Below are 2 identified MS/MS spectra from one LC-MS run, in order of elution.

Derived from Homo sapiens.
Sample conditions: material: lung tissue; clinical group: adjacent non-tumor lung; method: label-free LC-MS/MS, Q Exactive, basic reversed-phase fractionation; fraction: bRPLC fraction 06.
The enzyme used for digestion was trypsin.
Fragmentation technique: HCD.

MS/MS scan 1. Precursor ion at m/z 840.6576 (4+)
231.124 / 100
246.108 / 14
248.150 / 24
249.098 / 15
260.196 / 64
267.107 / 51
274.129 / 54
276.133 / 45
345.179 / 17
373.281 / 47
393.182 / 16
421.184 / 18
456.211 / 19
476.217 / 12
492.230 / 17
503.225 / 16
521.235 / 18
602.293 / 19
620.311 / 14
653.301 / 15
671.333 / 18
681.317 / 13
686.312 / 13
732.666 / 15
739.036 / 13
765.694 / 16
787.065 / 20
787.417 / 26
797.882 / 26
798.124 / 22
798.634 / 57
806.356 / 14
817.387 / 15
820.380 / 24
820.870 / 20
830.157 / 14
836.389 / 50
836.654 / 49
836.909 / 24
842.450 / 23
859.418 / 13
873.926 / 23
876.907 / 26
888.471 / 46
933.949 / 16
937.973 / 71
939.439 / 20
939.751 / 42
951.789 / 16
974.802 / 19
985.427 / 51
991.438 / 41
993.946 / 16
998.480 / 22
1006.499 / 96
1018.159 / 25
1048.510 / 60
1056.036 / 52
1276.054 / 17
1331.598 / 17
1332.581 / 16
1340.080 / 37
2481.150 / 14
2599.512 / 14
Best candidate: [+43.0058]-KHEAFETDFTVHKDRVNDVC[+57.0215]TNGQDLIK (90%)
Elemental formula: C143H223N43O49S
Intensity explained: 36%
Observed mass: 3358.601 Da
Identified fragments:
ion	m/z
y2	260.196
y3	373.281
y8	888.471
y9	1048.510
y15(2+)	873.926
y16(2+)	937.973
y17(2+)	1006.499
y17(3+)	671.333
y18(2+)	1056.036
y20(3+)	787.065
y25(3+)	974.802
y27(4+)	797.882
b6(2+)	393.182
b3-NH3	421.184
b11-NH3	1331.598
b15-H2O(2+)	933.949
prec-NH3(4+)	836.389

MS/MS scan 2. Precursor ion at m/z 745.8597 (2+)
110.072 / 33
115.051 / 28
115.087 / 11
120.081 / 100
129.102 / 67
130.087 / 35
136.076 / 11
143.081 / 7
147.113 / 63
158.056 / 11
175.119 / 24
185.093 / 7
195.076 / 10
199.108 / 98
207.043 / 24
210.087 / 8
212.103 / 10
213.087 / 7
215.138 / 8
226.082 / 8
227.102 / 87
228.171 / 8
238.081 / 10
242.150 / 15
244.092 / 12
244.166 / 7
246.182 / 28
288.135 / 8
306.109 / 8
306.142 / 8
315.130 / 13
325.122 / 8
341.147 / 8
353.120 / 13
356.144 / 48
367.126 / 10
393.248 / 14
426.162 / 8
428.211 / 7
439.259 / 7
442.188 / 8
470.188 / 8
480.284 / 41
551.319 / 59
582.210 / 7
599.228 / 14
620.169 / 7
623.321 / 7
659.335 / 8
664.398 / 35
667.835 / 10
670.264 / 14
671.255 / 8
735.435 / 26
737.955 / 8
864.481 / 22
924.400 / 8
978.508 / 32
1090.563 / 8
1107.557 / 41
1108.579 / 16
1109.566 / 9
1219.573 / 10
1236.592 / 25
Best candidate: [+43.0058]-NPEENEAIASFVK (99%)
Elemental formula: C64H99N17O24
Intensity explained: 72%
Observed mass: 1489.705 Da
Identified fragments:
ion	m/z
y1	147.113
y2	246.182
y3	393.248
y4	480.284
y5	551.319
y6	664.398
y7	735.435
y8	864.481
y9	978.508
y10	1107.557
y11	1236.592
b1	158.056
y1-H2O	129.102
y1-NH3	130.087
y2-H2O	228.171
y11-NH3	1219.573
b2-NH3	238.081
b3-NH3	367.126
internal PE-CO	199.108
internal EN-H2O	226.082
internal PE	227.102
internal EN	244.092
internal ASF-H2O	288.135
internal ASF	306.142
internal NEA	315.130
internal PEE	356.144
internal NEAI	428.211
internal PEEN	470.188
internal PEENE	599.228
internal PEENEA	670.264
imm F	120.081